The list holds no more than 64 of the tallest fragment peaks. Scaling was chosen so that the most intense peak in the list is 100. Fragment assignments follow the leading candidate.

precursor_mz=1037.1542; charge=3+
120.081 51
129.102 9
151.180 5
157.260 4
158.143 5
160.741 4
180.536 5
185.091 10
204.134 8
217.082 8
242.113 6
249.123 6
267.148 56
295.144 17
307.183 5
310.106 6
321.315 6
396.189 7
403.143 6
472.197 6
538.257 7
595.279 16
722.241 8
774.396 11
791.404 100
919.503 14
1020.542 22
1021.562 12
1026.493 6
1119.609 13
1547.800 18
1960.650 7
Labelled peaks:
204.134  y2 +GK
538.257  y5 +GNY
595.279  y6 +G
791.404  y8 +PV
919.503  y9 +K
1020.542  y10 +T
1119.609  y11 +V
1547.800  y15
774.396  y15^2+
295.144  b2 +FF
396.189  b3 +T
129.102  y1-18
267.148  a2
217.082  internal-SE
249.123  internal-FT
403.143  internal-SGEE
120.081  imm(F)
Candidate: FFTTGSDSESESSLSGEELVTKPVGGNYGK (confidence 90%)
Chemical formula: C134H205N33O52
Calculated monoisotopic mass: 3108.4411 Da
Explained intensity: 79%
Bond coverage: 10 of 29
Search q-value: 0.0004
Precursor neutral mass: 3108.441 Da

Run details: Proteins were proteolysed with trypsin. Which instrument? Orbitrap Fusion Lumos.